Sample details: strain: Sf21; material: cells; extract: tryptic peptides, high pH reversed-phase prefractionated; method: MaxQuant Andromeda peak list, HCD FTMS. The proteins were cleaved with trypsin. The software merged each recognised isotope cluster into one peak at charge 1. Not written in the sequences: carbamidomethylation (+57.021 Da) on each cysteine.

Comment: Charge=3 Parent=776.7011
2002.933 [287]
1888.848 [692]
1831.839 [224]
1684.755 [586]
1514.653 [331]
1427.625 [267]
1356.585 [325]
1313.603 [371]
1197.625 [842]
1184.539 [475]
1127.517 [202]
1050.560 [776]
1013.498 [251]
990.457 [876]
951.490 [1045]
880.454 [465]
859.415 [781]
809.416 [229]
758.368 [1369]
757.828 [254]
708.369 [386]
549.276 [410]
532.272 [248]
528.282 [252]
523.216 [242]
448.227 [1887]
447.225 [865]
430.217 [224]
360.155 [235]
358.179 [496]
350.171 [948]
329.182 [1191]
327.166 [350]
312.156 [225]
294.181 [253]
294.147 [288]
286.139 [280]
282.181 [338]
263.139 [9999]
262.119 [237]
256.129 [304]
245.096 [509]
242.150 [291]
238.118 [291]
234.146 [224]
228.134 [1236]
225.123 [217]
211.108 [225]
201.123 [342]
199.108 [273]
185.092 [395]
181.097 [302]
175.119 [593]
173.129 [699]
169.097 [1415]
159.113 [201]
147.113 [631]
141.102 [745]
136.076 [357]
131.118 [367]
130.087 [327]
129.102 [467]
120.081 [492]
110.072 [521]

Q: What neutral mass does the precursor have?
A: The m/z less the proton mass (1.00728), all multiplied by 3, is 2327.081 Da.

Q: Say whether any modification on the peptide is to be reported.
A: No, none.

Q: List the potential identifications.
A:
  ASPALGFGLSAGDGHMTPEEVER: near certain

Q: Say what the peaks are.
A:
110.07  H immonium
120.08  F immonium
175.12  y1
228.13  a3
238.12  b3-H2O
242.15  int(ALG)
256.13  b3
262.12  int(GFG)
282.18  int(PAL)
327.17  b4
329.18  int(GLSA)
532.27  y4
757.83  y14++
758.37  y6
859.42  y7
990.46  y8
1127.52  y9
1184.54  y10
1356.59  y12
1427.63  y13
1514.65  y14
1684.76  y16
1831.84  y17
1888.85  y18